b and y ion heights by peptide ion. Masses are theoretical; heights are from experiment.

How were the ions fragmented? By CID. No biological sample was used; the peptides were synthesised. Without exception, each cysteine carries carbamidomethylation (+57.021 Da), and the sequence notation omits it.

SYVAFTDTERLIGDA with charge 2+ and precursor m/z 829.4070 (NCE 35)
```
251.103  2 b2+
262.103  3 y3+
350.171  5 b3+
375.187  7 y4+
387.211  1 y7++
421.208  5 b4+
437.735  1 y8++
488.271  4 y5+
495.249  1 y9++
568.277  7 b5+
585.775  41 b10++
619.307  1 y11++
642.317  88 b11++
644.373  10 y6+
669.324  6 b6+
698.859  100 b12++
704.359  5 y13++
727.370  21 b13++
773.415  6 y7+
784.883  35 b14++
874.463  5 y8+
885.399  2 b8+
989.490  10 y9+
1014.441  5 b9+
1090.537  15 y10+
1170.543  17 b10+
1237.606  9 y11+
1283.627  62 b11+
1308.643  7 y12+
1396.711  25 b12+
1407.711  1 y13+
1453.732  2 b13+
1570.775  1 y14+
```

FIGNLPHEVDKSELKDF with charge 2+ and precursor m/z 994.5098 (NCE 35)
```
281.113  1 y2+
318.181  1 b3+
409.208  12 y3+
432.224  9 b4+
491.248  1 y8++
504.269  1 b9++
522.292  10 y4+
545.308  18 b5+
605.304  1 y10++
625.830  2 b11++
642.361  2 b6+
651.335  5 y5+
669.346  1 b12++
673.833  5 y11++
722.359  13 y12++
733.867  7 b13++
738.367  11 y6+
778.901  3 y13++
779.420  11 b7+
790.409  37 b14++
835.923  6 y14++
854.457  85 b15++
864.434  45 y15++
866.462  52 y7+
908.462  19 b8+
911.970  62 b16++
920.976  22 y16++
981.489  11 y8+
1007.531  18 b9+
1080.557  16 y9+
1122.558  57 b10+
1209.600  11 y10+
1250.653  17 b11+
1337.685  4 b12+
1346.659  8 y11+
1443.711  100 y12+
1466.727  29 b13+
1556.796  5 y13+
1579.812  30 b14+
1670.838  1 y14+
1707.906  1 b15+
1727.860  3 y15+
1822.933  1 b16+
1840.944  1 y16+
```

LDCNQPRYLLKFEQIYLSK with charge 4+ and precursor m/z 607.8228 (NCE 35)
```
229.118  4 b2+
234.145  1 y2+
255.650  1 y4++
312.192  1 y5++
347.229  1 y3+
376.221  1 y6++
385.885  1 y9+++
389.149  1 b3+
423.580  1 y10+++
442.706  1 b7++
461.275  1 y11+++
467.915  1 b11+++
503.192  1 b4+
510.292  2 y4+
516.938  1 b12+++
524.237  1 b8++
559.952  1 b13+++
578.324  1 y9++
580.779  1 b9++
600.014  18 y14+++
602.638  1 b14+++
623.376  1 y5+
631.250  1 b5+
634.866  1 y10++
637.322  1 b10++
640.333  1 b15+++
642.700  5 y15+++
691.408  1 y11++
694.687  1 b16+++
701.369  1 b11++
728.303  2 b6+
732.382  1 b17+++
751.435  2 y6+
772.940  100 y12++
839.424  1 b13++
880.477  1 y7+
884.404  1 b7+
899.517  1 y14++
903.454  1 b14++
959.996  1 b15++
963.546  1 y15++
1020.568  1 y16++
1027.546  3 y8+
1041.527  2 b16++
1047.468  1 b8+
1098.070  1 b17++
1100.583  1 y17++
1155.641  1 y9+
1160.552  1 b9+
1268.725  1 y10+
1273.636  1 b10+
```

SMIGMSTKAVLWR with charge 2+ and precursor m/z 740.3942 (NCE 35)
```
219.080  3 b2+
332.164  2 b3+
361.198  12 y2+
386.745  1 y6++
389.185  8 b4+
437.269  2 y7++
454.222  1 b9++
474.282  26 y3+
480.785  5 y8++
520.226  9 b5+
546.305  12 y9++
560.299  4 b11++
573.351  20 y4+
574.816  45 y10++
607.258  4 b6+
631.358  100 y11++
644.388  46 y5+
653.338  5 b12++
696.878  17 y12++
708.305  68 b7+
772.483  24 y6+
836.400  4 b8+
873.531  32 y7+
907.438  13 b9+
960.562  65 y8+
1006.506  16 b10+
1091.603  15 y9+
1119.590  8 b11+
1148.625  51 y10+
1261.708  11 y11+
1305.669  10 b12+
1392.749  1 y12+
```

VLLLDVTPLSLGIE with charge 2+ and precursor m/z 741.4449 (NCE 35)
```
261.145  19 y2+
318.166  10 y3+
326.244  5 b3+
431.250  5 y4+
439.328  4 b4+
518.282  14 y5+
554.355  38 b5+
653.423  95 b6+
728.419  53 y7+
754.471  27 b7+
829.467  100 y8+
928.535  12 y9+
964.608  14 b9+
1043.562  11 y10+
1051.640  7 b10+
1164.724  10 b11+
1221.745  57 b12+
1334.829  14 b13+
```

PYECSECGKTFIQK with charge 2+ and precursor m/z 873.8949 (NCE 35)
```
261.123  13 b2+
275.171  12 y2+
388.255  23 y3+
390.166  40 b3+
411.248  2 y7++
491.263  5 y8++
535.324  30 y4+
550.197  28 b4+
556.213  3 b9++
599.300  6 y10++
606.737  7 b10++
636.372  60 y5+
637.229  19 b5+
679.316  31 y11++
680.271  9 b11++
736.813  6 b12++
743.837  93 y12++
764.466  15 y6+
766.271  36 b6+
800.842  34 b13++
821.488  57 y7+
825.369  62 y13++
926.302  31 b7+
981.519  71 y8+
983.323  8 b8+
1110.561  31 y9+
1111.418  72 b9+
1197.593  58 y10+
1212.466  32 b10+
1357.624  51 y11+
1359.534  43 b11+
1472.618  100 b12+
1486.667  22 y12+
1600.677  16 b13+
1649.730  2 y13+
```

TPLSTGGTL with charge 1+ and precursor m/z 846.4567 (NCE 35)
```
290.171  1 y3+
312.192  18 b3+
347.193  3 y4+
399.224  32 b4+
448.240  18 y5+
500.271  26 b5+
535.272  60 y6+
557.293  22 b6+
614.314  31 b7+
648.356  27 y7+
715.362  100 b8+
745.409  28 y8+
```

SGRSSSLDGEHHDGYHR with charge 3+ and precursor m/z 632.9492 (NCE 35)
```
238.117  1 b5++
238.124  1 y3++
301.162  1 b3+
312.178  3 y2+
324.148  3 y5++
338.175  1 b7++
388.194  1 b4+
392.678  16 y6++
424.199  1 b9++
461.207  31 y7++
475.226  6 b5+
475.241  6 y3+
525.729  2 y8++
532.263  35 y4+
554.239  100 y9++
557.250  15 b11++
562.258  3 b6+
625.779  11 b12++
647.290  31 y5+
668.295  1 y11++
675.342  4 b7+
683.293  33 b13++
711.803  2 b14++
711.811  2 y12++
755.327  2 y13++
784.349  35 y6+
790.369  67 b8+
793.335  6 b15++
798.843  6 y14++
847.390  12 b9+
861.864  20 b16++
905.404  1 y16++
921.407  6 y7+
976.433  28 b10+
1050.450  1 y8+
1107.471  1 y9+
1113.492  11 b11+
1222.498  1 y10+
1250.551  1 b12+
1422.599  1 b14+
1422.615  1 y12+
```

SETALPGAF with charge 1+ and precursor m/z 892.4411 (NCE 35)
```
294.145  1 y3+
318.130  1 b3+
389.167  1 b4+
391.198  100 y4+
502.251  9 b5+
504.282  7 y5+
575.319  1 y6+
599.304  2 b6+
656.325  3 b7+
676.366  2 y7+
727.362  45 b8+
805.409  1 y8+
```